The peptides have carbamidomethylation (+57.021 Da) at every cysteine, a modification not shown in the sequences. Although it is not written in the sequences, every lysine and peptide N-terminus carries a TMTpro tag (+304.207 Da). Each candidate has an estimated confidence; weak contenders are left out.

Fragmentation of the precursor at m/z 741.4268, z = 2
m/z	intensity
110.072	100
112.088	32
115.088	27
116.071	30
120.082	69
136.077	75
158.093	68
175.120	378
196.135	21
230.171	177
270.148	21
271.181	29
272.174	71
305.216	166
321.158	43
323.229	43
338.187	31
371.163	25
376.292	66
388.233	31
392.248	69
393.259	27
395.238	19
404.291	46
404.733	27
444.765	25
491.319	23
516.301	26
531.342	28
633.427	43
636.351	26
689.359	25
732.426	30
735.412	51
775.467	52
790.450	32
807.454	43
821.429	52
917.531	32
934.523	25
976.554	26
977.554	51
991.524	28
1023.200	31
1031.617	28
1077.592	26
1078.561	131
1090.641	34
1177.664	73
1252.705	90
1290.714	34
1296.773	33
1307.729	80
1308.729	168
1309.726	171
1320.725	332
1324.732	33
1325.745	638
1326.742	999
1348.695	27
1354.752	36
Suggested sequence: VSGIGGAANLYR
Match probability: 99%
Elemental formula: C59[13C]7H109N17[15N]2O19
Monoisotopic mass: 1480.8323 Da
Precursor error: +4.6 ppm
From protein: Brefeldin A-inhibited guanine nucleotide-exchange protein 3 (Arfgef3, Q3UGY8)
Taxon: Mus musculus
Annotation: 175.12 is y1; 338.19 is y2; 636.35 is y5; 821.43 is y8; 934.52 is y9; 991.52 is y10; 1078.56 is y11; 491.32 is b2; 775.47 is b6; 917.53 is b8; 1307.73 is b11; 158.09 is y1-17; 321.16 is y2-17; 1290.71 is b11-17; 376.29 is a1; 732.43 is p-18^2; 112.09 is immonium R-17; 136.08 is immonium Y; 305.22 is tag ion

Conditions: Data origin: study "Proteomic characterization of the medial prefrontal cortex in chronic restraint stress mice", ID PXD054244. Taxonomy: Mus musculus. Conditions of this sample: material: medial prefrontal cortex. Digest: trypsin. The instrument in this experiment was Orbitrap Fusion Lumos.